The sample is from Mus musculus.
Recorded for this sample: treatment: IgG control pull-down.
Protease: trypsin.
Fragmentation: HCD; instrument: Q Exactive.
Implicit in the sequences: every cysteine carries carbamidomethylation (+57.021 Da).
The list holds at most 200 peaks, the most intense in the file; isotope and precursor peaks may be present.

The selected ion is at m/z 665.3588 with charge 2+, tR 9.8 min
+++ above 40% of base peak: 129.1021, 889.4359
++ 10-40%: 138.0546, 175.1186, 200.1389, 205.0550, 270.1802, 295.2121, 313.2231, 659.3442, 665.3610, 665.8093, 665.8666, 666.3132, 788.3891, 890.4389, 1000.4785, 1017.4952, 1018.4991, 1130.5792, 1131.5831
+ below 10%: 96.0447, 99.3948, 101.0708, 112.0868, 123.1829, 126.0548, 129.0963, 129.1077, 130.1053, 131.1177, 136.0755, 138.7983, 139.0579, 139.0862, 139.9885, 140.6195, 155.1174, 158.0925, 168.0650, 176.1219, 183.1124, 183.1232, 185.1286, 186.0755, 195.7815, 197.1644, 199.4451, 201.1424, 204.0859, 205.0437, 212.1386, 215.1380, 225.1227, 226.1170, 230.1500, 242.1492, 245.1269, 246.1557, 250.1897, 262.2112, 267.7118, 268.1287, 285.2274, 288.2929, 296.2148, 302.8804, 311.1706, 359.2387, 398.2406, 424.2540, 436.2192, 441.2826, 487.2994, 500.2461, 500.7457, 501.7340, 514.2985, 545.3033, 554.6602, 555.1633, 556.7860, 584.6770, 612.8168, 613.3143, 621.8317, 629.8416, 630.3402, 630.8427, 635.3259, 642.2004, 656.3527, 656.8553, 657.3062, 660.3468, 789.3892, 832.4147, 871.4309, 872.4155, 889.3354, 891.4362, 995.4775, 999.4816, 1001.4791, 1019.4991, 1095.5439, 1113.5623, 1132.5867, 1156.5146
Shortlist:
  AKLQTENGELAR 0.99
Modifications: none
Formula: C55H96N18O20
Mass error: -1.3 ppm
Share of listed intensity explained: 56%
Cleavages seen: 10 of 11
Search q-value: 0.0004
Residues whose order the peaks leave open: G8-E9
Fragment annotation: y8 (889.44) | y10 (1130.58) | b2 (200.14) | y9 (1017.50) | y10 isotope (1131.58) | y8 isotope (890.44) | y1 (175.12) | y9 isotope (1018.50) | prec(2+) (665.36) | b3-H2O (295.21) | y7 (788.39) | b3 (313.22) | y6 (659.34) | prec(2+) isotope (665.87) | y5 (545.30) | y9-H2O (999.48) | y3 (359.24) | internal LQ (242.15) | y11(2+) isotope (630.34) | y8 2nd isotope (891.44) | y10 2nd isotope (1132.59) | prec-H2O(2+) (656.35) | y9-H2O(2+) (500.25) | y11(2+) (629.84) | y11(2+) 2nd isotope (630.84) | y7 isotope (789.39) | prec-H2O(2+) isotope (656.86) | b2-NH3 (183.11) | y2 (246.16) | y9 2nd isotope (1019.50) | y6 isotope (660.35) | imm R-NH3 (112.09) | b2 isotope (201.14) | b4-NH3 (424.25) | y9-H2O(2+) isotope (500.75) | y1 isotope (176.12) | b3-H2O isotope (296.21) | y8-NH3 (872.42) | a3 (285.23) | y8-H2O(2+) (436.22) | y1-NH3 (158.09) | internal LA (185.13) | imm Q (101.07) | y10-H2O(2+) (556.79) | y8-H2O (871.43) | b4 (441.28)